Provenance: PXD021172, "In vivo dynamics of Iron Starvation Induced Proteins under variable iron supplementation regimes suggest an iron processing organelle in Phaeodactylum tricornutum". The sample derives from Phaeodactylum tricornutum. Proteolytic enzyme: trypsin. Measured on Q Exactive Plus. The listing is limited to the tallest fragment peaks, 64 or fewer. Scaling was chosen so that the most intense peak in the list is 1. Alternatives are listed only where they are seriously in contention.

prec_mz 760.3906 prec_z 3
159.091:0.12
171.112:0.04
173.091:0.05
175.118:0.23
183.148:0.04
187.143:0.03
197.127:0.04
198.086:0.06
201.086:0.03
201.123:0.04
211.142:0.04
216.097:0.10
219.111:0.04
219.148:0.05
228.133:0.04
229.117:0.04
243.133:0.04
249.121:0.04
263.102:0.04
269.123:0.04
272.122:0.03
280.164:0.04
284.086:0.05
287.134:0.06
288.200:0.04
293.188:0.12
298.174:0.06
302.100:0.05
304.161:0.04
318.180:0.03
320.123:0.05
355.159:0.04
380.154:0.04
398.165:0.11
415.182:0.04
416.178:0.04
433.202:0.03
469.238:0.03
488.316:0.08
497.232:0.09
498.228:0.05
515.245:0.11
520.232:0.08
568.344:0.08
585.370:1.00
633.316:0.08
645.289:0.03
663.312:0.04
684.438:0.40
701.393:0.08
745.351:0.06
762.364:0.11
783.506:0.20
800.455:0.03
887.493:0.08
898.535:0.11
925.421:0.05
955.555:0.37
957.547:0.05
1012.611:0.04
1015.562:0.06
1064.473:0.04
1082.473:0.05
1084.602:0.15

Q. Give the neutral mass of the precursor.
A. 2278.150 Da. Working: subtract the proton mass 1.00728 from the m/z, then multiply by 3.

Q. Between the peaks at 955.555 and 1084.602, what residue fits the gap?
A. gap=129.047; residue=glutamate (E); residue mass=129.043

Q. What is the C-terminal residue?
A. Arginine, i.e. R.

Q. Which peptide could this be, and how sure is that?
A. EASQVFTFDGLEGDVVPSLLR, 0.99

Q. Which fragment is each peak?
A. y1 +R at 175.118, y2 +L at 288.200, y4 +SL at 488.316, y5 +P at 585.370, y5^2 at 293.188, y6 +V at 684.438, y7 +V at 783.506, y8 +D at 898.535, y9 +G at 955.555, y10 +E at 1084.602, b2 +EA at 201.086, b4 +SQ at 416.178, b5 +V at 515.245, b10 at 1082.473, y5-NH3 at 568.344, b4-H2O at 398.165, b5-H2O at 497.232, b6-NH3 at 645.289, b7-H2O at 745.351, b10-H2O at 1064.473, a2 at 173.091, GL internal at 171.112, VP internal at 197.127, SQ-H2O internal at 198.086, SL internal at 201.123, SQ internal at 216.097, QV internal at 228.133, LE internal at 243.133, FT internal at 249.121, FD internal at 263.102, ASQ-H2O internal at 269.123, GDV internal at 272.122, PSL-H2O internal at 280.164, ASQ internal at 287.134, PSL internal at 298.174, FDG internal at 320.123, DGLE internal at 415.182

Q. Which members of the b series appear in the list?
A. b2, b4, b5 and b10.

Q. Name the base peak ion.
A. m/z 585.370, ion y5, the last 5 residues (PSLLR), charge 1+.

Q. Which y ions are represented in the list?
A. y1, y2, y4, y5, y6, y7, y8, y9 and y10.

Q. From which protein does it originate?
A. Aminopeptidase N (PTTT1_LOCUS22163, A0A8J9S8T6), residues 202 to 222.